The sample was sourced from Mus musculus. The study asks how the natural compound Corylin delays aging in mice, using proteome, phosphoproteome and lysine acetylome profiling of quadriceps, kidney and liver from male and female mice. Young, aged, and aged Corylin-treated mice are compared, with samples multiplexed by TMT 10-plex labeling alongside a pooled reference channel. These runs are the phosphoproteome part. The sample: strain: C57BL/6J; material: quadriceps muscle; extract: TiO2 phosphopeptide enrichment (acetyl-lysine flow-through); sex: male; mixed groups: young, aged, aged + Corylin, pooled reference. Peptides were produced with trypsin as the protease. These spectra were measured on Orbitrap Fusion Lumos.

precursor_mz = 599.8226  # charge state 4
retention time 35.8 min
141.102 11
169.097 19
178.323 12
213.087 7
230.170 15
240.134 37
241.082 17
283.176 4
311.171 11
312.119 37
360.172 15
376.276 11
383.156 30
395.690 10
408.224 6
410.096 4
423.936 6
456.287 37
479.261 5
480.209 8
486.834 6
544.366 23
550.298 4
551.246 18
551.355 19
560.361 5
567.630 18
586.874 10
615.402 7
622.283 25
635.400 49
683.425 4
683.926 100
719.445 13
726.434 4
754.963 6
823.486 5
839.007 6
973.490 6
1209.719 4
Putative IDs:
- [Acetyl]-S[Phospho]EAAPAAPAAAPPAEK[TMT6plex]APAK[TMT6plex] 0.99
Modified residues: acetylation on the N-terminus, phosphorylation on S1, a TMT 6/10/11-plex tag on K16 and a TMT 6/10/11-plex tag on K20; Molecular formula: C98[13C]8H173N24[15N]2O34P; Theoretical neutral mass: 2395.2554 Da; Error: +2.4 ppm; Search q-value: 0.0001; Source protein: Histone H1.2 (H1-2, P15864); Species: Mus musculus; Neutral mass: 2395.261 Da; Stretches of unproven order: S1-A3, A4-A7, P8-A9, P18-A19
Annotated peaks:
y1: 376.276
y3: 544.366
y4: 615.402
y5++: 486.834
y6++: 551.355
y7++: 586.874
y8++: 635.400
y8+++: 423.936
y9++: 683.926
y9+++: 456.287
y10++: 719.445
y11++: 754.963
y13++: 839.007
b3: 410.096
b2-H3PO4: 241.082
b3-H3PO4: 312.119
b4-H3PO4: 383.156
b5-H3PO4: 480.209
b6-H3PO4: 551.246
b7-H3PO4: 622.283
internal-AP-CO: 141.102
internal-AP: 169.097
internal-AAP: 240.134
internal-AAPA: 311.171
internal-PAAPA: 408.224
internal-PAAPAA: 479.261
internal-PAEK[TMT6plex]A: 726.434
internal-PPAEK[TMT6plex]A: 823.486
whole tag: 230.170